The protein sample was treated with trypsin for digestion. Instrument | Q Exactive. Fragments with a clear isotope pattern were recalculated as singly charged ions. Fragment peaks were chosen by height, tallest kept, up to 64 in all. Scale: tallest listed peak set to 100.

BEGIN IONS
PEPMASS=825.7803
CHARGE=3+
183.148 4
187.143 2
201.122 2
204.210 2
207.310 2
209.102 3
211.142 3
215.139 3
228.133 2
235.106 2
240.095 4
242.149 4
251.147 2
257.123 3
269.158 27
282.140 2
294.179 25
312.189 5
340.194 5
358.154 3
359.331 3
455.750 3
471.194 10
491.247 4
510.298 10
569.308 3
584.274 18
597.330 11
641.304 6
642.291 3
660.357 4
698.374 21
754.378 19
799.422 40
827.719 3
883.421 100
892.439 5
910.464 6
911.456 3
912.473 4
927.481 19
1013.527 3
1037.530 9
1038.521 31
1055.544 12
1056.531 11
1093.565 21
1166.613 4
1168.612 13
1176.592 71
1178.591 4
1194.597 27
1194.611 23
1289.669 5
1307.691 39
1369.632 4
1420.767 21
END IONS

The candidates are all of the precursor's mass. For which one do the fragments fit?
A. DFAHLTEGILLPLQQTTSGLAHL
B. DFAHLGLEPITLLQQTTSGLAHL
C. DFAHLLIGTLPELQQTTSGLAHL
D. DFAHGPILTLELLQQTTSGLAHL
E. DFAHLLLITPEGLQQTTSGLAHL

Option: B; peptide: DFAHLGLEPITLLQQTTSGLAHL.

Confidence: very strong, 99%
Peak assignments: b8 at 883.421, b11-H2O at 1176.592, y8 at 799.422, b12 at 1307.691, y10-NH3 at 1038.521, y2 at 269.158, int. PIT-H2O at 294.179, b11 at 1194.611, b13 at 1420.767, y7 at 698.374, b10 at 1093.565, b7 at 754.378, y9 at 927.481, b5 at 584.274, y11 at 1168.612, y10 at 1055.544, y6 at 597.330, b4 at 471.194, y5 at 510.298, y10-H2O at 1037.530, y9-NH3 at 910.464, b6 at 641.304, b12-H2O at 1289.669, y3 at 340.194, int. PIT at 312.189, int. PI-CO at 183.148, int. LQ at 242.149, a11 at 1166.613, int. PI at 211.142, int. AH at 209.102, int. IT at 215.139, int. QQ at 257.123, int. IT-CO at 187.143, a2 at 235.106, y2-H2O at 251.147